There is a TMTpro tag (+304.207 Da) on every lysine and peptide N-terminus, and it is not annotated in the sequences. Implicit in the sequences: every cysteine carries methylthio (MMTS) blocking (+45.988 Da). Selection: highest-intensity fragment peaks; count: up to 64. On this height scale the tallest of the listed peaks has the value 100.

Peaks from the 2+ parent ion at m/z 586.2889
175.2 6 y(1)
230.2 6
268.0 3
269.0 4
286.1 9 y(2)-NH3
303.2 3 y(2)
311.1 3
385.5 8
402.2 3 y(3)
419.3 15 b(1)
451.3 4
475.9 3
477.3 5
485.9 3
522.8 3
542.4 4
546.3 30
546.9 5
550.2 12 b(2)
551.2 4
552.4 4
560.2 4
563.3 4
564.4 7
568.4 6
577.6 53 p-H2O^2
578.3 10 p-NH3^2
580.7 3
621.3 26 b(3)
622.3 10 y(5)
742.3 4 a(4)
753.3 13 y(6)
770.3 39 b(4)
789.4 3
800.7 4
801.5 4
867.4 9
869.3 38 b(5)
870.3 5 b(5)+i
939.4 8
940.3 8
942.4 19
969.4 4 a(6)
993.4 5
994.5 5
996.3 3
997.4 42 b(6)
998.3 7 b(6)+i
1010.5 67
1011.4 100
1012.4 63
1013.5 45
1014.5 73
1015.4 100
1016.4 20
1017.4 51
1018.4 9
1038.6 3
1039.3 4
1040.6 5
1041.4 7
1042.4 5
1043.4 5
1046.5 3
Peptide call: NMACVQR [99%]
Modified residues: only the fixed ones; Intensity explained: 29%; Cleavages seen: 6 of 6; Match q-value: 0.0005

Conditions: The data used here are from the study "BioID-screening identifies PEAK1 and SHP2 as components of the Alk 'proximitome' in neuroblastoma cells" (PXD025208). Source organism: Homo sapiens. Sample conditions: strain: neuroblastoma cell line expressing inducible ALK-BirA*; material: cells; extract: streptavidin pull-down of biotinylated proteins. The protease here was trypsin. Mass spectrometer: Orbitrap Fusion Lumos. Fragmentation method: CID. MS2 resolution: low (0.5 m/z tolerance).